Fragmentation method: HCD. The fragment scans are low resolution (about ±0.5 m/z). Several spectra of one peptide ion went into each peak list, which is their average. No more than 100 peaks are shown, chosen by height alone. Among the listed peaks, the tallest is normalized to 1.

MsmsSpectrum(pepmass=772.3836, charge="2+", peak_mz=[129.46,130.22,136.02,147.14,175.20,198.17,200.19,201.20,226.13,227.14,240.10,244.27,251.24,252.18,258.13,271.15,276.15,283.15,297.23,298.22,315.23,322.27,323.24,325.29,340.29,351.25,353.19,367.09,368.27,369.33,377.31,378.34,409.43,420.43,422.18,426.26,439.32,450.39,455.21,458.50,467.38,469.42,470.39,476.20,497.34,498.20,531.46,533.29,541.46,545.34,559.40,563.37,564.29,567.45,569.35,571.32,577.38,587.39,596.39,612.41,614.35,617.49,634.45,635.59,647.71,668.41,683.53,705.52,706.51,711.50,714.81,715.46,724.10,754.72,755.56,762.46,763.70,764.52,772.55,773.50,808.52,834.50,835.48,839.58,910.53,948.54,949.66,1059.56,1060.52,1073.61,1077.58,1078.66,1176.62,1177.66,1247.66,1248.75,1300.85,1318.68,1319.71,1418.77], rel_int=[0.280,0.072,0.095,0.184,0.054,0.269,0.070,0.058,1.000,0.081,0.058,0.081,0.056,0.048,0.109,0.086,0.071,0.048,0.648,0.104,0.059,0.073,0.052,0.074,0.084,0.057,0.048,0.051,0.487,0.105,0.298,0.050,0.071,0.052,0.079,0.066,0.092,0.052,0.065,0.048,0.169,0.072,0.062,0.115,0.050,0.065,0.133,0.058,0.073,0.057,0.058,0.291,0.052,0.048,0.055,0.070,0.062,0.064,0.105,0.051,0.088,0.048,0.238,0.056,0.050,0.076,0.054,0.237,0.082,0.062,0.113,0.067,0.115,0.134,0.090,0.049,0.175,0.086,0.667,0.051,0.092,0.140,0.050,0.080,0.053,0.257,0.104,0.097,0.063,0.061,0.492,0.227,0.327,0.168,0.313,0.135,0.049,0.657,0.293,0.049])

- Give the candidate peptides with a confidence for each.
  #1 PQAAVENEAASVTEK | 0.99

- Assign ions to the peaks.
  147.14 y1
198.17 a2
226.13 b2
258.13 y2-H2O
276.15 y2
297.23 b3
340.29 a4
351.25 b4-NH3
368.27 b4
369.33 b4 isotope
377.31 y3
378.34 y3 isotope
439.32 a5
450.39 b5-NH3
467.38 b5
476.20 y4
545.34 y5-H2O
563.37 y5
564.29 y5 isotope
596.39 b6
634.45 y6
635.59 y6 isotope
705.52 y7
706.51 y7 isotope
724.10 y14++
763.70 parent-H2O++
834.50 y8
835.48 y8 isotope
839.58 b8
910.53 b9
948.54 y9
949.66 y9 isotope
1059.56 y10-H2O
1077.58 y10
1078.66 y10 isotope
1176.62 y11
1177.66 y11 isotope
1247.66 y12
1248.75 y12 isotope
1318.68 y13
1319.71 y13 isotope